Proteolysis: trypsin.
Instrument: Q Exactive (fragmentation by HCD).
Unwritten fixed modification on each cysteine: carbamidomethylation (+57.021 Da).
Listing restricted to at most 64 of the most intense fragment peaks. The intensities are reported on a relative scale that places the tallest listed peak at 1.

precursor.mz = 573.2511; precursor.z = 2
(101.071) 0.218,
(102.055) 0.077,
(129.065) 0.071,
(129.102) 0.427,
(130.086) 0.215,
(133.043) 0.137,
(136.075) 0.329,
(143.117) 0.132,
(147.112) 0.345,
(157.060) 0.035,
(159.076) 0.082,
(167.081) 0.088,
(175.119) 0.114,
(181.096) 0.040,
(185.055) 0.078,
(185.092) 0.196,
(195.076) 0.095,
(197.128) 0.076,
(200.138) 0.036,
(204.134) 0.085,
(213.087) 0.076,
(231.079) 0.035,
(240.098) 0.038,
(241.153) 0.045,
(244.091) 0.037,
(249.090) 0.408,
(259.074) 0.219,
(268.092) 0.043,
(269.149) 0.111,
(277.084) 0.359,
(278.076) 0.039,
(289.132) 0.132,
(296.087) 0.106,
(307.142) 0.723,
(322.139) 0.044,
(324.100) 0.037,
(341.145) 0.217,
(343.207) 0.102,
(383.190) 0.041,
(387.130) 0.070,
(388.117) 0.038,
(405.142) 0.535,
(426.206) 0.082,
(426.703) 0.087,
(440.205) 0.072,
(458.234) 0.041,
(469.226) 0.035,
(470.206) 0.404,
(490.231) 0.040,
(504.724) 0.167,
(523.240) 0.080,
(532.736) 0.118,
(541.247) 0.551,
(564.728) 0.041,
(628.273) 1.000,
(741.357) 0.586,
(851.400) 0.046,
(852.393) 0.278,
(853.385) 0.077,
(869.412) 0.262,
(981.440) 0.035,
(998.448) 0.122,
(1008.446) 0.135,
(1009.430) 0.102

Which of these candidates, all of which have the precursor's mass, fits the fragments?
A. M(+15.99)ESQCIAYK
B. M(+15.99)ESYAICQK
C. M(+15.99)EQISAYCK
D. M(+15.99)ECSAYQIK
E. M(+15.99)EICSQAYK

C, M(+15.99)EQISAYCK.

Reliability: 99%
Fragment assignments: 101.071 = imm. Q | 102.055 = imm. E | 129.102 = y1-18 | 130.086 = y1-17 | 133.043 = imm. C(cam) | 136.075 = imm. Y | 147.112 = y1 | 159.076 = internal SA | 213.087 = b2-64 | 249.090 = a2 | 259.074 = b2-18 | 277.084 = b2 | 289.132 = y2-18 | 307.142 = y2 | 322.139 = internal SAY | 324.100 = internal YC | 341.145 = b3-64 | 387.130 = b3-18 | 388.117 = b3-17 | 405.142 = b3 | 426.206 = y7-18^2 | 470.206 = y3 | 541.247 = y4 | 628.273 = y5 | 741.357 = y6 | 851.400 = y7-18 | 852.393 = y7-17 | 869.412 = y7 | 998.448 = y8